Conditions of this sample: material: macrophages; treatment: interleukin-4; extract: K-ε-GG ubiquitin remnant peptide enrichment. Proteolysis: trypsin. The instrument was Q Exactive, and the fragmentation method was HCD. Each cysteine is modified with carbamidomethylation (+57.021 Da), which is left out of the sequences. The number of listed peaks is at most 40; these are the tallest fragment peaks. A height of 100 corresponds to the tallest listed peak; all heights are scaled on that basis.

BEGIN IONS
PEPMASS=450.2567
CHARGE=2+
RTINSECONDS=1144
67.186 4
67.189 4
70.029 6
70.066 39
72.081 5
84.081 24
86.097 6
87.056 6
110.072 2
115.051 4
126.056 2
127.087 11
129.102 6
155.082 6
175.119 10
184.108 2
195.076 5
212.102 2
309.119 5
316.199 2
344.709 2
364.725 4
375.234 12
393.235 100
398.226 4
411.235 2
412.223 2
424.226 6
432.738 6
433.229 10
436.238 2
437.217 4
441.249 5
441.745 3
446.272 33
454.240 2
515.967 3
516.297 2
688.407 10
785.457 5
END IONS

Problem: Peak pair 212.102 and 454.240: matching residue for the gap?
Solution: The gap is 242.138, which matches lysine (K) with a diglycine remnant of ubiquitin, residue mass 242.138.

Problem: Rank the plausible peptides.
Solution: NPK[+114.0429]ASLR
Match confidence: 99%

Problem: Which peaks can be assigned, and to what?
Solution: 70.07 [imm. P], 86.10 [imm. L/I], 87.06 [a1], 175.12 [y1], 184.11 [a2], 195.08 [b2-NH3], 212.10 [b2], 344.71 [y5^2+], 375.23 [y3], 393.24 [y6^2+], 411.24 [internal PK[+114.0429]A], 437.22 [b3-NH3], 441.25 [precursor-H2O^2+], 441.75 [precursor-NH3^2+], 446.27 [y4], 454.24 [b3], 688.41 [y5], 785.46 [y6]